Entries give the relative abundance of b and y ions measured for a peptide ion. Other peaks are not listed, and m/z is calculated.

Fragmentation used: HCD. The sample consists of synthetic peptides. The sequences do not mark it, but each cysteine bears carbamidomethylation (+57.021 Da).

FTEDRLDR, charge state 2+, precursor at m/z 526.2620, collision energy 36
175.1190, 1.000 = y(1)
249.1234, 0.149 = b(2)
280.1692, 0.761 = y(4)++
290.1459, 0.073 = y(2)
337.6826, 0.463 = y(5)++
402.2039, 0.064 = y(6)++
403.2299, 0.163 = y(3)
452.7278, 0.151 = y(7)++
493.1929, 0.029 = b(4)
559.3311, 0.011 = y(4)
649.2940, 0.104 = b(5)
762.3781, 0.050 = b(6)
803.4006, 0.011 = y(6)
877.4050, 0.550 = b(7)

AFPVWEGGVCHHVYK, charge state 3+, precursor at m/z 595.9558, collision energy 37
147.1128, 0.703 = y(1)
219.1128, 0.327 = b(2)
310.1761, 0.843 = y(2)
316.1656, 0.100 = b(3)
409.2445, 0.255 = y(3)
422.2001, 0.171 = y(6)++
528.7558, 0.398 = y(9)++
546.3035, 0.592 = y(4)
593.2771, 0.268 = y(10)++
683.3624, 0.207 = y(5)
686.3168, 0.558 = y(11)++
735.8510, 0.131 = y(12)++
784.3774, 0.101 = y(13)++
843.3930, 0.466 = y(6)
844.3988, 0.186 = b(8)
942.4614, 0.101 = y(7)
999.4829, 0.120 = y(8)
1056.5044, 1.000 = y(9)
1185.5470, 0.457 = y(10)
1371.6262, 0.309 = y(11)

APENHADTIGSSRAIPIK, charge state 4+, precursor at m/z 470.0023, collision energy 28
147.1128, 0.409 = y(1)
169.0972, 0.084 = b(2)
260.1969, 0.030 = y(2)
275.1244, 0.118 = b(5)++
357.2496, 0.199 = y(3)
368.1565, 0.028 = b(7)++
446.2129, 0.107 = b(13)+++
464.7823, 0.337 = y(9)++
489.2756, 0.109 = y(14)+++
521.3244, 0.087 = y(10)++
527.2899, 0.115 = y(15)+++
549.2416, 0.055 = b(5)
570.3041, 0.406 = y(16)+++
571.8482, 0.211 = y(11)++
602.6550, 1.000 = y(17)+++
629.3617, 0.328 = y(12)++
664.8802, 0.177 = y(13)++
668.8157, 0.150 = b(13)++
704.3342, 0.098 = b(14)++
733.4097, 0.058 = y(14)++
760.8762, 0.162 = b(15)++
790.4312, 0.058 = y(15)++
854.9525, 0.022 = y(16)++
928.5574, 0.053 = y(9)

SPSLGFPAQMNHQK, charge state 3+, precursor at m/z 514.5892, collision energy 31
147.1128, 0.102 = y(1)
185.0921, 0.380 = b(2)
272.1241, 0.130 = b(3)
275.1714, 0.080 = y(2)
393.1898, 0.029 = y(6)++
412.2303, 0.092 = y(3)
428.7083, 0.043 = y(7)++
442.2296, 0.032 = b(5)
477.2347, 1.000 = y(8)++
526.2732, 0.117 = y(4)
550.7689, 0.136 = y(9)++
579.2797, 0.298 = y(10)++
589.2980, 0.245 = b(6)
635.8217, 0.092 = y(11)++
657.3137, 0.246 = y(5)
679.3377, 0.213 = y(12)++
785.3723, 0.211 = y(6)
856.4094, 0.157 = y(7)
953.4622, 0.632 = y(8)

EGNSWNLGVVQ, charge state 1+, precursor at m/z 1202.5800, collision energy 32
147.0764, 0.497 = y(1)
187.0713, 0.086 = b(2)
246.1448, 0.914 = y(2)
388.1463, 1.000 = b(4)
402.2347, 0.143 = y(4)
515.3188, 0.213 = y(5)
574.2256, 0.307 = b(5)
629.3617, 0.146 = y(6)
688.2686, 0.497 = b(6)
801.3526, 0.614 = b(7)
858.3741, 0.469 = b(8)
957.4424, 0.354 = b(9)

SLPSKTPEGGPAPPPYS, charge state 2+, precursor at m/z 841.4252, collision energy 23
201.1234, 0.035 = b(2)
269.1132, 0.003 = y(2)
298.1761, 0.006 = b(3)
366.1660, 0.045 = y(3)
385.2082, 0.006 = b(4)
463.2187, 0.187 = y(4)
513.3031, 0.020 = b(5)
560.2715, 0.969 = y(5)
561.7931, 0.008 = b(12)++
610.3195, 0.016 = b(13)++
614.3508, 0.090 = b(6)
631.3086, 0.007 = y(6)
649.3248, 0.003 = y(13)++
658.8459, 0.025 = b(14)++
707.3723, 0.015 = b(15)++
711.4036, 0.004 = b(7)
728.3614, 0.021 = y(7)
741.3672, 1.000 = y(15)++
785.3828, 0.020 = y(8)
788.9039, 0.048 = b(16)++
797.9092, 0.008 = y(16)++
840.4462, 0.026 = b(8)
842.4043, 0.030 = y(9)
897.4677, 0.016 = b(9)
954.4891, 0.016 = b(10)
971.4469, 0.004 = y(10)
1051.5419, 0.004 = b(11)
1068.4996, 0.081 = y(11)
1122.5790, 0.443 = b(12)
1169.5474, 0.033 = y(12)
1219.6317, 0.050 = b(13)
1297.6423, 0.007 = y(13)
1316.6844, 0.008 = b(14)
1384.6743, 0.006 = y(14)
1481.7271, 0.040 = y(15)

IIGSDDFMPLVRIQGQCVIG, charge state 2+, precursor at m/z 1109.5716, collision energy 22
448.2224, 0.161 = y(4)
601.2828, 0.049 = b(6)
633.3025, 0.145 = y(6)
761.3610, 0.066 = y(7)
879.3917, 0.396 = b(8)
885.9640, 0.063 = b(16)++
965.9793, 0.290 = b(17)++
996.4875, 0.347 = y(18)++
1015.5135, 0.868 = b(18)++
1030.5463, 0.335 = y(9)
1072.0555, 1.000 = b(19)++
1188.5969, 0.176 = b(11)
1339.7515, 0.427 = y(12)
1585.8407, 0.143 = b(14)

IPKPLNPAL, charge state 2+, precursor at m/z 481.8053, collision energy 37
132.1019, 0.439 = y(1)
203.1390, 0.169 = y(2)
211.1441, 0.251 = b(2)
300.1918, 0.361 = y(3)
332.2130, 0.038 = b(6)++
339.2391, 0.174 = b(3)
380.7394, 0.102 = b(7)++
414.2347, 0.071 = y(4)
416.2580, 0.013 = b(8)++
425.2633, 0.024 = y(8)++
436.2918, 0.046 = b(4)
549.3759, 0.063 = b(5)
624.3715, 0.174 = y(6)
663.4188, 1.000 = b(6)
752.4665, 0.088 = y(7)
849.5193, 0.133 = y(8)

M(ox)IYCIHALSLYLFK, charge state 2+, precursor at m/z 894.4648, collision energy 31
147.1128, 0.483 = y(1)
261.1267, 0.414 = b(2)
294.1812, 0.935 = y(2)
407.2653, 0.277 = y(3)
424.1901, 0.478 = b(3)
553.2621, 0.092 = b(9)++
570.3286, 0.198 = y(4)
584.2207, 0.222 = b(4)
682.8734, 0.298 = y(11)++
691.3358, 0.074 = b(11)++
764.4050, 0.665 = y(12)++
770.4447, 0.271 = y(6)
820.9471, 0.082 = y(13)++
834.3637, 0.129 = b(6)
883.5287, 0.230 = y(7)
905.4008, 0.119 = b(7)
954.5659, 0.458 = y(8)
1018.4849, 0.206 = b(8)
1091.6248, 1.000 = y(9)
1105.5168, 0.086 = b(9)
1204.7089, 0.232 = y(10)
1218.6010, 0.257 = b(10)
1364.7395, 0.378 = y(11)
1381.6643, 0.243 = b(11)
1494.7484, 0.178 = b(12)
1527.8029, 0.225 = y(12)

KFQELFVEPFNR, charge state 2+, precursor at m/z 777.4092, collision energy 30
175.1190, 0.118 = y(1)
276.1707, 0.169 = b(2)
289.1619, 0.029 = y(2)
404.2292, 0.170 = b(3)
436.2303, 0.015 = y(3)
533.2719, 1.000 = b(4)
533.2831, 1.000 = y(4)
639.8275, 0.026 = y(10)++
646.3559, 0.205 = b(5)
662.3256, 0.464 = y(5)
713.3617, 0.013 = y(11)++
761.3940, 0.609 = y(6)
793.4243, 0.137 = b(6)
892.4927, 0.132 = b(7)
908.4625, 0.920 = y(7)
1021.5353, 0.634 = b(8)
1021.5466, 0.634 = y(8)
1150.5891, 0.413 = y(9)
1278.6477, 0.337 = y(10)
1425.7162, 0.192 = y(11)